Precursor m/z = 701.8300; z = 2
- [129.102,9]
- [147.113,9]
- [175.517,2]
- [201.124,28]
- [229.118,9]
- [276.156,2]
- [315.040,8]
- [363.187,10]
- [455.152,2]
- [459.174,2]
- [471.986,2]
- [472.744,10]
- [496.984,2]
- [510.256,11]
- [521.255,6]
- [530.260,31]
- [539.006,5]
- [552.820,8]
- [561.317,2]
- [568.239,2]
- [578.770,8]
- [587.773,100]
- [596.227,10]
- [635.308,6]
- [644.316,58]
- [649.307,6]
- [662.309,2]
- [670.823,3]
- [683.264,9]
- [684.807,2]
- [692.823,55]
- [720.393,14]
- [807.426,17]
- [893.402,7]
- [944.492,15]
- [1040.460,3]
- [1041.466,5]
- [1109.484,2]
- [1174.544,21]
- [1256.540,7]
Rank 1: DIN[+0.9840]DHSPIFSEK [0.99]
Formula: C61H91N15O23
Precursor mass error: +3.0 ppm
Matched intensity: 91%
Species: Homo sapiens
Precursor neutral mass: 1401.645 Da
Order not shown by the fragments: P7-I8
Matched peaks: 129.102 -> y1-18, 147.113 -> y1, 201.124 -> a2, 229.118 -> b2, 276.156 -> y2, 363.187 -> y3, 455.152 -> int. N[+0.9840]DHS, 459.174 -> b4, 472.744 -> y8^2, 510.256 -> y4, 521.255 -> y9-18^2, 530.260 -> y9^2, 568.239 -> a5, 578.770 -> y10-18^2, 587.773 -> y10^2, 596.227 -> b5, 635.308 -> y11-18^2, 644.316 -> y11^2, 683.264 -> b6, 692.823 -> parent-18^2, 720.393 -> y6, 807.426 -> y7, 893.402 -> b8, 944.492 -> y8, 1040.460 -> b9, 1109.484 -> b10-18, 1174.544 -> y10, 1256.540 -> b11

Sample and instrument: The sample originates from Homo sapiens. The proteins had been digested by trypsin. The fragments were produced by HCD.